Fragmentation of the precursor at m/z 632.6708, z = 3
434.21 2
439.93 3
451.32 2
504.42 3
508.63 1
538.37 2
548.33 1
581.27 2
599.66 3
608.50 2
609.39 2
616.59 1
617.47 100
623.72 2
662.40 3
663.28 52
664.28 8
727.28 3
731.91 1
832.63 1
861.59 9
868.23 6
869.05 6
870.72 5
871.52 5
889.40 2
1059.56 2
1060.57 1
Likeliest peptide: [TMTpro]-EGGDPEEK[TMTpro]GVDR [99%]
Modified residues: a TMTpro tag on the N-terminus and a TMTpro tag on K8
Elemental formula: C67[13C]14H132N18[15N]4O29
Precursor error: +1.3 ppm
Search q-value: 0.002
Protein match: Multiple myeloma tumor-associated protein 2 (MMTAG2, Q9BU76)
Location: 106-117
Protein's organism: Homo sapiens
Neutral mass: 1894.991 Da
Stretches of unproven order: E1-D4, P5-E6, K8-D11
Explained peaks: 617.47 [y8(2+)]; 663.28 [b4]; 861.59 [b11(2+)]; 664.28 [b4 isotope]; 871.52 [b6-H2O]; 439.93 [y5(2+)]; 504.42 [y6(2+)]; 889.40 [b6]

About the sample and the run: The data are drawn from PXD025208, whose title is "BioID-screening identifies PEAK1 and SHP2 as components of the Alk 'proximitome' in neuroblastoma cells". Sample species: Homo sapiens. Conditions of this sample: strain: neuroblastoma cell line expressing inducible ALK-BirA*; material: cells; extract: streptavidin pull-down of biotinylated proteins. Digestion of the proteins employed trypsin. The spectra come from Orbitrap Fusion Lumos, and fragmentation was by CID. Expect fragment mass errors of up to 0.5 m/z.